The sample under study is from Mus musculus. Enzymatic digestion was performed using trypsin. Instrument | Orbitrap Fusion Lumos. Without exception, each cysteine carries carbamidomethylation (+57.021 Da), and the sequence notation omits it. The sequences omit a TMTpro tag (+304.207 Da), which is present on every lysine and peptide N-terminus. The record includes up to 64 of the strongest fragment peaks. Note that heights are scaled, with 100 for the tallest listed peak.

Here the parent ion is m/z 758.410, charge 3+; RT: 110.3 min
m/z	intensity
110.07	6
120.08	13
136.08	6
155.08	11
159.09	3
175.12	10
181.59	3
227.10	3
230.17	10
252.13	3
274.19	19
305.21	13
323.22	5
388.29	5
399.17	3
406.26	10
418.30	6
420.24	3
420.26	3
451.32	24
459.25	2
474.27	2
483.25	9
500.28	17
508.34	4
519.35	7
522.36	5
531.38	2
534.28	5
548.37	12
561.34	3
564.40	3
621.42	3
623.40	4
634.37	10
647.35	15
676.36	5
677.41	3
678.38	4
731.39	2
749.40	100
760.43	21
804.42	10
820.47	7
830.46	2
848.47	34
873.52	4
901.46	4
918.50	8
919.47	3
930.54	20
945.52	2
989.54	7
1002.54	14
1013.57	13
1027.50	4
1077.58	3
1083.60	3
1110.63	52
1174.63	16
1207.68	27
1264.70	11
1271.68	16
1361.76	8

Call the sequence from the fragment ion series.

For precursor m/z 758.410 and charge 3+: neutral mass 2272.208 Da.

y ladder, starting at 19.018 for water plus a proton, read from the C-terminus:
y1 175.12: +156.10 = R
y2 274.19: +99.07 = V
y4 500.28: +226.09 = a gap, perhaps E + P
y5 647.35: +147.07 = F
y6 760.43: +113.08 = L/I
y7 873.52: +113.09 = L/I
y8 930.54: +57.02 = G
y9 1077.58: +147.04 = M(+15.99)
y10 1174.63: +97.05 = P
y11 1271.68: +97.05 = P
Gap from the last y ion to MH+: 1001.54 = an unassigned stretch

The b ions, taken from the N-terminus, build up from a proton (1.007):
b1 406.26: +405.25 = T with the terminal +304.21
b2 519.35: +113.09 = L/I
b3 634.37: +115.02 = D
b4 749.40: +115.03 = D
b5 848.47: +99.07 = V
b6 945.52: +97.05 = P
b7 1002.54: +57.02 = G

What the steps support is TLDDVPGPPM(+15.99)GLLF[226.09 Da]VR; they leave the rest open. Mass does not tell L from I, so L stands for either.

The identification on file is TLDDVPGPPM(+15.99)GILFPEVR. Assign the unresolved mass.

Gap 226.09 -> PE (226.095)
Its calculated mass is 2272.210 Da, and the precursor gives 2272.208.

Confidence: confident
Peak assignments:
175.12 y1
274.19 y2
500.28 y4
647.35 y5
760.43 y6
873.52 y7
930.54 y8
1077.58 y9
1174.63 y10
1271.68 y11
406.26 b1
519.35 b2
634.37 b3
749.40 b4
848.47 b5
945.52 b6
1002.54 b7
483.25 y4-NH3
1013.57 y9-CH4SO
1110.63 y10-CH4SO
1207.68 y11-CH4SO
1264.70 y12-CH4SO
1361.76 y13-CH4SO
731.39 b4-H2O
830.46 b5-H2O
820.47 a5
155.08 int. PG
227.10 int. PE
252.13 int. PGP
399.17 int. GPPM(+15.99)
120.08 imm F
305.21 tag ion